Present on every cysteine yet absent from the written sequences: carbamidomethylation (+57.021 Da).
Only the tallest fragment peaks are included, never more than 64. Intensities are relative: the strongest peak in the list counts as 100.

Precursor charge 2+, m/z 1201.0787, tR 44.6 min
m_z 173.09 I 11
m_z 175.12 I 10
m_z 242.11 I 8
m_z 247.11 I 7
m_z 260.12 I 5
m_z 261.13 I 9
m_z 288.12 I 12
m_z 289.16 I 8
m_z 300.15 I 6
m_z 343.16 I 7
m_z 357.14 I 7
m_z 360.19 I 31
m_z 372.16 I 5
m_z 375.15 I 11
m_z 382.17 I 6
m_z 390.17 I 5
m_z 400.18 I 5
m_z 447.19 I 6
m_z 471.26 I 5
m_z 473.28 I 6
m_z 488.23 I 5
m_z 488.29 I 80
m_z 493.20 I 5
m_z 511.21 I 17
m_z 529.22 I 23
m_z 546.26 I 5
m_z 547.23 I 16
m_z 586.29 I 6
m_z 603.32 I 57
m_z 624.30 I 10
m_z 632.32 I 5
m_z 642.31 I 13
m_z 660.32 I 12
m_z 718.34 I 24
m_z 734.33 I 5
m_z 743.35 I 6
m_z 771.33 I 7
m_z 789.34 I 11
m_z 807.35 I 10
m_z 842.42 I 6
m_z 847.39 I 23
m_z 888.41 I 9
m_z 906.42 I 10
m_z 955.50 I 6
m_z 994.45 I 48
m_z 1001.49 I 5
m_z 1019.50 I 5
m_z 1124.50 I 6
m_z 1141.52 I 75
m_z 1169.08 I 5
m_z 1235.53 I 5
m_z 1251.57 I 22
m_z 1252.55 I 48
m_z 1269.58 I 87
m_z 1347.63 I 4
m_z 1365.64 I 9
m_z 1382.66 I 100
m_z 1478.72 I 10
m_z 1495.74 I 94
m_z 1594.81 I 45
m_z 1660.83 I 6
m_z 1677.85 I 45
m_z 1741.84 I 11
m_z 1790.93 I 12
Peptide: TASTGEIM(ox)VLIQFFEDDKANR [0.99]
Modified residues: oxidation on M8
Formula: C104H165N27O36S
Monoisotopic mass: 2400.1631 Da
Error: -8.4 ppm
Explained intensity: 93%
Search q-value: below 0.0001
Organism: Flavobacterium johnsoniae
Precursor neutral mass: 2400.143 Da
Residues whose order the peaks leave open: T1-A2, T4-E6
Ions assigned:
173.09	b_2
175.12	y_1
242.11	b_3-H2O
247.11	int. M(ox)V
260.12	b_3
261.13	int. IM(ox)
288.12	int. TGE
289.16	y_2
300.15	int. GEI
343.16	b_4-H2O
360.19	y_3
372.16	int. EIM(ox)-H2O
375.15	int. STGE
390.17	int. EIM(ox)
400.18	b_5-H2O
447.19	int. GEIM(ox)
471.26	y_4-NH3
473.28	int. IM(ox)VL
488.29	y_4
529.22	b_6-H2O
547.23	b_6
586.29	y_5-NH3
603.32	y_5
632.32	a_7
642.31	b_7-H2O
660.32	b_7
718.34	y_6
743.35	b_8-CH4SO
789.34	b_8-H2O
807.35	b_8
842.42	b_9-CH4SO
847.39	y_7
888.41	b_9-H2O
906.42	b_9
955.50	b_10-CH4SO
994.45	y_8
1001.49	b_10-H2O
1019.50	b_10
1124.50	y_9-NH3
1141.52	y_9
1169.08	precursor-CH4SO++
1251.57	y_10-H2O
1252.55	y_10-NH3
1269.58	y_10
1365.64	y_11-NH3
1382.66	y_11
1478.72	y_12-NH3
1495.74	y_12
1594.81	y_13
1677.85	y_14-CH4SO
1741.84	y_14
1790.93	y_15-CH4SO

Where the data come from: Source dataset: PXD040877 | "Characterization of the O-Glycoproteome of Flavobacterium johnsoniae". Organism(s): Flavobacterium johnsoniae UW101. Enzyme: trypsin. Run on Orbitrap Fusion Lumos.